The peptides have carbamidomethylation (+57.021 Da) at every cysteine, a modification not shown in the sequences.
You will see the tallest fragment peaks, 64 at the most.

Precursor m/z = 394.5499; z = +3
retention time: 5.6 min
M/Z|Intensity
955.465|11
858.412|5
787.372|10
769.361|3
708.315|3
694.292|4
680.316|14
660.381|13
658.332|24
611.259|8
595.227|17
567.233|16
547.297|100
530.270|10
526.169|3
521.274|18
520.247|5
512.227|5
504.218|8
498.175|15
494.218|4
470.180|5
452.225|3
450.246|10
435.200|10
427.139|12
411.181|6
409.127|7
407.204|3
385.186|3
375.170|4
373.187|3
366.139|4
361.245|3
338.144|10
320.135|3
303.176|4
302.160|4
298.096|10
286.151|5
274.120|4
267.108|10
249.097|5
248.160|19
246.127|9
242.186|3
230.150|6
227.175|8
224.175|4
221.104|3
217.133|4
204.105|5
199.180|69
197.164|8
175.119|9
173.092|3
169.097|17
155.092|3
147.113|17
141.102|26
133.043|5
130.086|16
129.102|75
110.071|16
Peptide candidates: {"LLPAEHCITK": "99%"}
Modified residues: only the fixed ones
Calculated mass: 1180.6274 Da
Precursor mass error: +0.4 ppm
Explained intensity: 54%
Cleavages seen: 8 of 9
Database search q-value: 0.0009
Neutral mass: 1180.628 Da
Stretches of unproven order: none
Marked peaks: 110.071 [immonium H], 129.102 [y1-H2O], 130.086 [y1-NH3], 133.043 [immonium C(cam)], 147.113 [y1], 199.180 [a2], 227.175 [b2], 230.150 [y2-H2O], 248.160 [y2], 320.135 [internal AEH-H2O], 338.144 [internal AEH], 361.245 [y3], 375.170 [internal CIT], 385.186 [y6-H2O^2], 409.127 [internal EHC-H2O], 411.181 [internal HCI], 427.139 [internal EHC], 435.200 [internal PAEH], 498.175 [internal AEHC], 512.227 [internal HCIT], 521.274 [y4], 595.227 [internal PAEHC], 658.332 [y5], 708.315 [internal PAEHCI], 769.361 [y6-H2O], 787.372 [y6], 858.412 [y7], 955.465 [y8]

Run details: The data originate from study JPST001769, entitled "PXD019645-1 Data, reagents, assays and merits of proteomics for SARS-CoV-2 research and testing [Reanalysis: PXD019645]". Protein cleavage by trypsin. The measurements were made on Orbitrap Fusion Lumos.